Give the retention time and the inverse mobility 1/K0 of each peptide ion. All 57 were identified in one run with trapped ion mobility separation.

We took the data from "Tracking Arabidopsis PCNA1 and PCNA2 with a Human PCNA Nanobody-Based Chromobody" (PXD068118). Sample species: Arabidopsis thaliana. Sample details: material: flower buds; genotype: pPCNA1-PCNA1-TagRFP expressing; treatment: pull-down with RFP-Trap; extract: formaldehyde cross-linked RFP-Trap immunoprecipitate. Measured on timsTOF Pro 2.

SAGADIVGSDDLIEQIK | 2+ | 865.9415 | 57.0 min | 1.097
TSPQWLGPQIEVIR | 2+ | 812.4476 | 63.8 min | 1.046
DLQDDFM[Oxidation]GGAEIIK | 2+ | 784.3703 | 50.8 min | 1.036
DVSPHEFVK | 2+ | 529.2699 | 19.9 min | 0.859
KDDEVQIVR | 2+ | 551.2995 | 16.4 min | 0.864
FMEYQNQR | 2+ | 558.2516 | 16.1 min | 0.882
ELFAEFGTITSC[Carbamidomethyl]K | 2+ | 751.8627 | 61.0 min | 1.025
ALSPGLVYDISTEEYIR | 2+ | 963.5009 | 67.4 min | 1.196
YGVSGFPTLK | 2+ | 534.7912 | 45.8 min | 0.858
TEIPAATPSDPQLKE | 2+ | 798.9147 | 30.0 min | 1.042
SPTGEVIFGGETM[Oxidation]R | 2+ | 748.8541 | 34.0 min | 1.013
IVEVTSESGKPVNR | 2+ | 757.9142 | 14.4 min | 1.052
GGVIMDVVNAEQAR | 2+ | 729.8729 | 46.2 min | 0.985
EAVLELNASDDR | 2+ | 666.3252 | 31.4 min | 0.972
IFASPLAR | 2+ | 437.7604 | 35.2 min | 0.796
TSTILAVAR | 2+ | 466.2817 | 30.5 min | 0.803
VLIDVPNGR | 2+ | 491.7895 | 32.6 min | 0.825
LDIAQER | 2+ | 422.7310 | 16.9 min | 0.779
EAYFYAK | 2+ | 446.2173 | 22.2 min | 0.803
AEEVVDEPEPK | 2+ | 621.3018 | 15.6 min | 0.915
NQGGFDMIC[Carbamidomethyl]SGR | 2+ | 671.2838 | 31.5 min | 0.937
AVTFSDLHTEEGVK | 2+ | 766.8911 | 29.5 min | 1.072
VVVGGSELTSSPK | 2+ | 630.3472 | 22.4 min | 0.974
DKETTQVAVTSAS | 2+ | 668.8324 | 14.8 min | 0.940
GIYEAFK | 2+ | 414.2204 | 29.1 min | 0.789
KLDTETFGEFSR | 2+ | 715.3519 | 34.2 min | 0.992
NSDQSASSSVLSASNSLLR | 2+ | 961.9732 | 49.9 min | 1.139
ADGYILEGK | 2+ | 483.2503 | 23.7 min | 0.816
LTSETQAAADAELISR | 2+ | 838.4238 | 34.6 min | 1.075
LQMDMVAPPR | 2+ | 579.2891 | 38.7 min | 0.887
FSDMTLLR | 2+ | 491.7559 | 44.4 min | 0.839
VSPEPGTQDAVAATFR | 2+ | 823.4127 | 34.5 min | 1.047
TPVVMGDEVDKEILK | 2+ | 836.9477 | 44.1 min | 1.140
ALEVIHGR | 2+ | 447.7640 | 17.3 min | 0.808
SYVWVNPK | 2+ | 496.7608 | 30.9 min | 0.850
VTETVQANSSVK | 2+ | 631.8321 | 12.9 min | 0.928
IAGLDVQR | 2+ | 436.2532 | 23.5 min | 0.799
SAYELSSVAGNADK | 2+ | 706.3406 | 25.3 min | 0.977
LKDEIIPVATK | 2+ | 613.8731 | 31.3 min | 0.924
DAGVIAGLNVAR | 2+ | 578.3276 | 42.8 min | 0.908
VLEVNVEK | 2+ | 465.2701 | 23.0 min | 0.836
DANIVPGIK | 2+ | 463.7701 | 32.5 min | 0.788
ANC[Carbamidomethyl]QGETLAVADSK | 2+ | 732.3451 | 17.1 min | 0.999
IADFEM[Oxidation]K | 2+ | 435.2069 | 25.4 min | 0.795
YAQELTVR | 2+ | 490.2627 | 19.1 min | 0.826
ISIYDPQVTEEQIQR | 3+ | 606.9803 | 46.0 min | 0.887
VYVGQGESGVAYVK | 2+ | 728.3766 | 26.9 min | 0.990
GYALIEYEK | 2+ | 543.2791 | 34.7 min | 0.902
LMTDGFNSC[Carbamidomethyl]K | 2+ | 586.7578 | 22.4 min | 0.887
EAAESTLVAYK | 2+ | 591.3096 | 23.8 min | 0.904
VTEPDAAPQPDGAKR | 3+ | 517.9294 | 12.6 min | 0.831
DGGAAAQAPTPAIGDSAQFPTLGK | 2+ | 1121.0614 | 53.1 min | 1.217
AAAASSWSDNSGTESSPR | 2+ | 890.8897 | 14.8 min | 1.059
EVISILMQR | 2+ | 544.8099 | 53.1 min | 0.874
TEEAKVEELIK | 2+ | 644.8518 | 29.5 min | 1.006
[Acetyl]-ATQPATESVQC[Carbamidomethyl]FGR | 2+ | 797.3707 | 33.4 min | 1.071
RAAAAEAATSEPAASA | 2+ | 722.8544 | 13.1 min | 0.964